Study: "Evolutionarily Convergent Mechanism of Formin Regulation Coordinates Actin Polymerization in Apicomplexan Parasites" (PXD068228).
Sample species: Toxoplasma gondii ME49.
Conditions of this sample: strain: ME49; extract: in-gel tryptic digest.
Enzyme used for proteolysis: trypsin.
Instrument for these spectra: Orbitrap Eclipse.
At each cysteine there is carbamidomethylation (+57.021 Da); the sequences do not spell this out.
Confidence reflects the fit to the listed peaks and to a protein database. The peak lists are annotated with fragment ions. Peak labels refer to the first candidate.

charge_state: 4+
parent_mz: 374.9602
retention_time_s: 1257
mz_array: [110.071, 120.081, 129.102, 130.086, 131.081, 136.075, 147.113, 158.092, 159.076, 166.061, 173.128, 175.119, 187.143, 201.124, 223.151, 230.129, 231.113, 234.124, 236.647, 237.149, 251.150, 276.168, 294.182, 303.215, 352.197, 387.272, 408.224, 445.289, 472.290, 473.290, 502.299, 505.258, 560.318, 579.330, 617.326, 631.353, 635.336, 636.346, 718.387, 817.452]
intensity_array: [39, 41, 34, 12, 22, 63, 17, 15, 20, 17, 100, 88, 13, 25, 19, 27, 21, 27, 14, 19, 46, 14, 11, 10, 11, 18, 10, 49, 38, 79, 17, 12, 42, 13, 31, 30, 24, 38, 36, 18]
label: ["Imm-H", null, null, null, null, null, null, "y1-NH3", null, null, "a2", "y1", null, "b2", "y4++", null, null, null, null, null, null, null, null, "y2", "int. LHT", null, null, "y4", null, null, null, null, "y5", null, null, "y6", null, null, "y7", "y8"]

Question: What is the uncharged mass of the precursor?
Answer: Taking the proton mass 1.00728 off the m/z and then multiplying by 4 gives 1495.812 Da.

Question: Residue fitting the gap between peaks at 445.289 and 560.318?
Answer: Gap 115.029: aspartate (D), residue mass 115.027.

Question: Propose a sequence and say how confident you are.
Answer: SLLHTQVSADAAKR (confidence 99%)

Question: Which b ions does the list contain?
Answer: b2.

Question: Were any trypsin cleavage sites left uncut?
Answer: 1, C-terminal to K13.

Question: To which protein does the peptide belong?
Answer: Uncharacterized protein (TGME49_250820, A0A125YIE5), residues 1056 to 1069.